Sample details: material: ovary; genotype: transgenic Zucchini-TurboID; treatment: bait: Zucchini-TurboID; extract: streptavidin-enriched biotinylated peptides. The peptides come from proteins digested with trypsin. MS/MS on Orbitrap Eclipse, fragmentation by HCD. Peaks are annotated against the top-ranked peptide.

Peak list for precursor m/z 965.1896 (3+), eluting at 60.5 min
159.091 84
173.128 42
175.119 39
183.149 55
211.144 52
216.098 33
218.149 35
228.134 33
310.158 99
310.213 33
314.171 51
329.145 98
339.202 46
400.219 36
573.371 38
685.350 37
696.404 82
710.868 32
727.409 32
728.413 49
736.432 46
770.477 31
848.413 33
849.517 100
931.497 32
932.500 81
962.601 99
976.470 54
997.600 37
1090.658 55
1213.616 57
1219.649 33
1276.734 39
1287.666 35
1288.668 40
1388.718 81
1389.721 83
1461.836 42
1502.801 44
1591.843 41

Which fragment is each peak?
218.149: y2 | 573.371: y5 | 736.432: y6 | 849.517: y7 | 962.601: y8 | 1090.658: y9 | 1276.734: y10 | 1591.843: y13 | 329.145: b3 | 685.350: b6 | 848.413: b7 | 976.470: b8 | 314.171: internal VVD | 159.091: immonium W

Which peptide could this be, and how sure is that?
1) VDNVKEYQKVVDAEWQILYNKLAK: very strong, 99%

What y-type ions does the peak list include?
y2, y5, y6, y7, y8, y9, y10 and y13.